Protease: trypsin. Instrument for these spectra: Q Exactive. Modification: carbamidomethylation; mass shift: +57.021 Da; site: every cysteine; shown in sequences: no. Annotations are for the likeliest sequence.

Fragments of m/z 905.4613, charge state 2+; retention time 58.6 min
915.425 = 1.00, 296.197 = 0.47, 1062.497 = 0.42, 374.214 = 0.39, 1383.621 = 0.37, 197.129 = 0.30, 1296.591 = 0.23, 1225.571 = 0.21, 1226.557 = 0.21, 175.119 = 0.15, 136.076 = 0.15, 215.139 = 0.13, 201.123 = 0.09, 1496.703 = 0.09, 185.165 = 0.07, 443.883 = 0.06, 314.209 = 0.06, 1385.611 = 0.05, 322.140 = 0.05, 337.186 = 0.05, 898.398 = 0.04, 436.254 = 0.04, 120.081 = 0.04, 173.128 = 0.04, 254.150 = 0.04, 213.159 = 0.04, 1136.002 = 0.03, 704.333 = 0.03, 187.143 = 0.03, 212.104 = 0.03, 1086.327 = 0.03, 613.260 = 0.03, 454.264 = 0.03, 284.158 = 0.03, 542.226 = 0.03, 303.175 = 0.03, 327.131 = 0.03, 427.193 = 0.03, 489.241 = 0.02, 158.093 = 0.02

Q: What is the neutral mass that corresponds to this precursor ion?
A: Computed: 1808.908 Da. Method: (m/z − 1.00728) × 2.

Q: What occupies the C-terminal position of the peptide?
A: That is arginine (R).

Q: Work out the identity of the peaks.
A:
| m/z | ion |
|---|---|
| 175.12 | y1 |
| 303.18 | y3 |
| 374.21 | y4 |
| 489.24 | y5 |
| 704.33 | y7 |
| 915.43 | y9 |
| 1062.50 | y10 |
| 1225.57 | y11 |
| 1296.59 | y12 |
| 1383.62 | y13 |
| 1496.70 | y14 |
| 215.14 | b2 |
| 314.21 | b3 |
| 158.09 | y1-NH3 |
| 898.40 | y9-NH3 |
| 197.13 | b2-H2O |
| 296.20 | b3-H2O |
| 187.14 | a2 |
| 173.13 | internal TV-CO |
| 185.17 | internal VI-CO |
| 201.12 | internal TV |
| 212.10 | internal PN |
| 213.16 | internal VI |
| 322.14 | internal SAY |
| 427.19 | internal PNSQ |
| 613.26 | internal PNSQDA |
| 120.08 | imm F |
| 136.08 | imm Y |

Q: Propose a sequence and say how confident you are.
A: LTVISAYFPNSQDAGAR
Probability: 0.99
Lower-ranked matches: nothing close

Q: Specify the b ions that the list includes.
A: b2 and b3.